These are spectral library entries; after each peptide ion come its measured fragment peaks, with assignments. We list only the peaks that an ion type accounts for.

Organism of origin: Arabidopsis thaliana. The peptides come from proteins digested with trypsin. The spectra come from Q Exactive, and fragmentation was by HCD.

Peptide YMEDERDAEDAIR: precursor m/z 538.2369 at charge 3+
1. 136.076|100 Y immonium
2. 659.799|65 y(11)^2+
3. 725.319|48 y(12)^2+
4. 267.116|41 a(2)
5. 359.240|34 y(3)
6. 175.119|23 y(1)
7. 651.292|15 y(11)-NH3^2+
8. 473.242|14 y(8)^2+
9. 595.278|13 y(10)^2+
10. 650.793|12 y(11)-H2O^2+
11. 674.348|11 y(6)
12. 474.270|11 y(4)
13. 529.258|11 y(9)-H2O^2+ 13C
14. 185.129|11 int AI
15. 789.374|11 y(7)
16. 528.758|9 y(9)-H2O^2+
17. 157.134|7 int AI-CO
18. 271.178|4 y(2)-NH3
Chance of being right: 0.99